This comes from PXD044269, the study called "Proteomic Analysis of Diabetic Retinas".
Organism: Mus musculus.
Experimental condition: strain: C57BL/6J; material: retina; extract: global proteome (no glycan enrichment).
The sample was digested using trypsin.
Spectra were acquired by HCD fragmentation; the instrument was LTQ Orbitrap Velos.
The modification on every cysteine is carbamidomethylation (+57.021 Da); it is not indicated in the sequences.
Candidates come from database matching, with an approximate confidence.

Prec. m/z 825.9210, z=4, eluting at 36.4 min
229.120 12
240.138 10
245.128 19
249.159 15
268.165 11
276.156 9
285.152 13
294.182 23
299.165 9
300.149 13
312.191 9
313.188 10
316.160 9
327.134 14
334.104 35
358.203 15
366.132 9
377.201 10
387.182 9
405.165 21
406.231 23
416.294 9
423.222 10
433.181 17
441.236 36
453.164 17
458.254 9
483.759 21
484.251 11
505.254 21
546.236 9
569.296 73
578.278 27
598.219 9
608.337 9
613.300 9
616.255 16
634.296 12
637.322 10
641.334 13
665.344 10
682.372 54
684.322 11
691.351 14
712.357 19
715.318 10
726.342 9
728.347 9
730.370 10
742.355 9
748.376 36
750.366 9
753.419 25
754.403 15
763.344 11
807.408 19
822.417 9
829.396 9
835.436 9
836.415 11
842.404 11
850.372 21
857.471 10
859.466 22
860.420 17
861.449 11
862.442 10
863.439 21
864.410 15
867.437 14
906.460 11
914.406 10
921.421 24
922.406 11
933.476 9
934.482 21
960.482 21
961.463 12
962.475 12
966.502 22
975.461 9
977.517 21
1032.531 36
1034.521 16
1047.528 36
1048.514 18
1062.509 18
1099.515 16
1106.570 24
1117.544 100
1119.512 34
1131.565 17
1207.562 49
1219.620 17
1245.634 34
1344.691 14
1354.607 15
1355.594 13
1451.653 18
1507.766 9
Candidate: (+26.02)-VSVEQIANVVLYSSDYYVKPVASEETQEK (probable, 90%)
Monoisotopic mass: 3299.6449 Da
Precursor error: +3.0 ppm
Backbone bonds with an ion: 15 of 28
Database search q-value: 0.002
Protein match: S-arrestin (Sag, P20443)
Protein positions: 240-268
Taxon: Mus musculus
Neutral mass: 3299.655 Da
Fragment assignments:
m/z 276.156: y2
m/z 505.254: y4
m/z 634.296: y5
m/z 763.344: y6
m/z 850.372: y7
m/z 921.421: y8
m/z 1117.544: y10
m/z 1245.634: y11
m/z 1344.691: y12
m/z 1507.766: y13
m/z 312.191: b3
m/z 441.236: b4
m/z 569.296: b5
m/z 682.372: b6
m/z 753.419: b7
m/z 387.182: y3-NH3
m/z 1099.515: y10-H2O
m/z 294.182: b3-H2O
m/z 423.222: b4-H2O
m/z 665.344: b6-NH3
m/z 268.165: internal PVA
m/z 313.188: internal QIA
m/z 366.132: internal SDY
m/z 453.164: internal YSSD